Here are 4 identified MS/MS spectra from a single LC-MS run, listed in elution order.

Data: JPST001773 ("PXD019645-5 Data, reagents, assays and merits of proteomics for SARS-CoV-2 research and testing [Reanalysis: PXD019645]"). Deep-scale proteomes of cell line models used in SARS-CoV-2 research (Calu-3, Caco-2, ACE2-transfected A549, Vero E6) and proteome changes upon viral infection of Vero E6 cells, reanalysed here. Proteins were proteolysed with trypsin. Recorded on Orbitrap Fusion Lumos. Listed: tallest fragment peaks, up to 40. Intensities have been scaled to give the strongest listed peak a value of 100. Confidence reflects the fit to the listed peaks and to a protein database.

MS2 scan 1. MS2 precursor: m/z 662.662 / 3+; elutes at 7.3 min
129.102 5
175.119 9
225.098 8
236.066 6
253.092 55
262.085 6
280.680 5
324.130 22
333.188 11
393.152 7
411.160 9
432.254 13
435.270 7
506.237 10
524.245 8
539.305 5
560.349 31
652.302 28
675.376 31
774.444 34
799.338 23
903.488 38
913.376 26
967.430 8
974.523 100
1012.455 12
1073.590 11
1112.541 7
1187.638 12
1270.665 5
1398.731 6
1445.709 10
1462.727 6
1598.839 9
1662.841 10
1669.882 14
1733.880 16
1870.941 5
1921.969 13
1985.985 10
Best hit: DHASIQM[Oxidation]NVAEVDKVTGR
Probability: 99%
Elemental formula: C81H136N26O30S | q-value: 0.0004
Interpreted peaks: 175.119 y1, 225.098 a2, 253.092 b2, 262.085 int. M[Oxidation]N, 280.680 y5++, 324.130 b3, 333.188 y3, 393.152 b4-H2O, 411.160 b4, 432.254 y4, 506.237 b5-H2O, 524.245 b5, 560.349 y5, 652.302 b6, 675.376 y6, 774.444 y7, 799.338 b7, 903.488 y8, 913.376 b8, 974.523 y9, 1012.455 b9, 1073.590 y10, 1187.638 y11, 1270.665 y12-CH4SO, 1398.731 y13-CH4SO, 1445.709 y13-NH3, 1462.727 y13, 1598.839 y15-CH4SO, 1662.841 y15, 1669.882 y16-CH4SO, 1733.880 y16, 1870.941 y17

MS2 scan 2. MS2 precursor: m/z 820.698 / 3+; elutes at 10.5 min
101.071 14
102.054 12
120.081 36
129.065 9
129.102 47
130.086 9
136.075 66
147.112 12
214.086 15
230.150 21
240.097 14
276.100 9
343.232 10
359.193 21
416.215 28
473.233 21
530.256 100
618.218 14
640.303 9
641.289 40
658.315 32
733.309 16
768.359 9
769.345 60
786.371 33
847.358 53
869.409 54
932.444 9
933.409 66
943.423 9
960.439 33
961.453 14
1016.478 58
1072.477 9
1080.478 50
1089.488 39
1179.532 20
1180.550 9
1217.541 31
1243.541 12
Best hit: TKIDC[Carbamidomethyl]DNLEQYFM[Oxidation]QQGGGPDK
Probability: 99%
Elemental formula: C103H158N28O38S2 | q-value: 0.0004
Interpreted peaks: 101.071 immonium Q, 102.054 immonium E, 120.081 immonium F, 129.102 y1-H2O, 130.086 y1-NH3, 136.075 immonium Y, 147.112 y1, 230.150 b2, 276.100 int. M[Oxidation]Q, 343.232 b3, 359.193 y3, 416.215 y4, 473.233 y5, 530.256 y6, 640.303 y7-H2O, 641.289 y7-NH3, 658.315 y7, 733.309 b6, 768.359 y8-H2O, 769.345 y8-NH3, 786.371 y8, 847.358 b7, 869.409 y9-CH4SO, 932.444 a8, 933.409 y9, 943.423 b8-NH3, 960.439 b8, 1016.478 y10-CH4SO, 1080.478 y10, 1089.488 b9, 1179.532 y11-CH4SO, 1217.541 b10, 1243.541 y11

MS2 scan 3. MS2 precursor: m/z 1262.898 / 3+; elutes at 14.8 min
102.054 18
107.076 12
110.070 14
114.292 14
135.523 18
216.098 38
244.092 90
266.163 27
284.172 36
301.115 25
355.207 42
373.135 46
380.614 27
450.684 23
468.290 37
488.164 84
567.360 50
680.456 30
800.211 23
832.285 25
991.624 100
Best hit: NEEDIGAGDQGLM[Oxidation]FGYATDETEEC[Carbamidomethyl]M[Oxidation]PLTIVLAHK
Probability: 90%
Elemental formula: C160H248N40O60S3 | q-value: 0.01
Interpreted peaks: 102.054 immonium E, 110.070 immonium H, 216.098 a2, 244.092 b2, 266.163 y2-H2O, 284.172 y2, 301.115 int. GDQ, 355.207 y3, 373.135 b3, 468.290 y4, 488.164 b4, 567.360 y5, 680.456 y6, 991.624 y9

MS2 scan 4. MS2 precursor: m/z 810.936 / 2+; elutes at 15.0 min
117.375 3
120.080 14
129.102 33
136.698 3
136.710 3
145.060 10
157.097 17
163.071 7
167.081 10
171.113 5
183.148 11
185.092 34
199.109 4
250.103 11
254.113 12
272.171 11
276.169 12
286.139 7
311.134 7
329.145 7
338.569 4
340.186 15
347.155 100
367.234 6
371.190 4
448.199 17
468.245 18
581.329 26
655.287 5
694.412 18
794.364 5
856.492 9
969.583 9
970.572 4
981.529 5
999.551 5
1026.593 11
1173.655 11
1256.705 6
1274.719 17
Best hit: FKPIEQLLGFTPSSG
Probability: 99%
Elemental formula: C76H117N17O22 | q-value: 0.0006
Interpreted peaks: 120.080 immonium F, 145.060 y2-H2O, 157.097 int. PS-CO, 163.071 y2, 167.081 int. PS-H2O, 171.113 int. LG, 185.092 int. PS, 199.109 int. TP, 250.103 y3, 276.169 b2, 286.139 int. TPS, 329.145 y4-H2O, 340.186 int. PIE, 347.155 y4, 371.190 int. IEQ, 448.199 y5, 468.245 int. PIEQ, 581.329 int. PIEQL, 694.412 int. PIEQLL, 856.492 b7, 969.583 b8, 1026.593 b9, 1173.655 b10, 1256.705 b11-H2O, 1274.719 b11